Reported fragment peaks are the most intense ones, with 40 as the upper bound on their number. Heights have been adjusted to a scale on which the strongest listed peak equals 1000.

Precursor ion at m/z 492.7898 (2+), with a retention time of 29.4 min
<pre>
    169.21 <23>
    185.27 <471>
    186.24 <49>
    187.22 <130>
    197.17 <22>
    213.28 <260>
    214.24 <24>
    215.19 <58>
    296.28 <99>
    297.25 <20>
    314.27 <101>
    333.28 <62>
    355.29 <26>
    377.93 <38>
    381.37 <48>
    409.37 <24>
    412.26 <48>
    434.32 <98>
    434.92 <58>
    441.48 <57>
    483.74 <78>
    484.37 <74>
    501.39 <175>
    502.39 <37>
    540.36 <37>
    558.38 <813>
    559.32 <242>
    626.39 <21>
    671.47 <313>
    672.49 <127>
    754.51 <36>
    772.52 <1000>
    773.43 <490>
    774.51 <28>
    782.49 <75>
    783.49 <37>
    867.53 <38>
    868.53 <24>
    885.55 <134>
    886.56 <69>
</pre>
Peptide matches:
- VLTIGPAGEK 99%
Mods: none | Theoretical neutral mass: 983.5651 Da | Precursor error: -0.1 ppm | Matched intensity: 83%
Peak identities: y3 = 333.28; y5 = 501.39; y6 = 558.38; y7 = 671.47; y8 = 772.52; y9 = 885.55; b2 = 213.28; b3 = 314.27; y6-18 = 540.36; y8-18 = 754.51; y9-18 = 867.53; y9-18^2+ = 434.32; b3-18 = 296.28; b4-18 = 409.37; a2 = 185.27; y5 isotope = 502.39; y6 isotope = 559.32; y7 isotope = 672.49; y8 isotope = 773.43; y9 isotope = 886.56

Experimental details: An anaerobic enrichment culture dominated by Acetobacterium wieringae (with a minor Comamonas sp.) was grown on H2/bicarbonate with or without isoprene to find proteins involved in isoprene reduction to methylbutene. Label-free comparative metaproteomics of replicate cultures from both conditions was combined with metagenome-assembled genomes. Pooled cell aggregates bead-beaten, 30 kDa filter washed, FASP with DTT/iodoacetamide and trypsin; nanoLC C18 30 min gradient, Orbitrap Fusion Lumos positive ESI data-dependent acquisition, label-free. Digestion protease: trypsin. Data were collected with HCD fragmentation on Orbitrap Fusion Lumos. Fragment masses are of low resolution, good to about 0.5 m/z.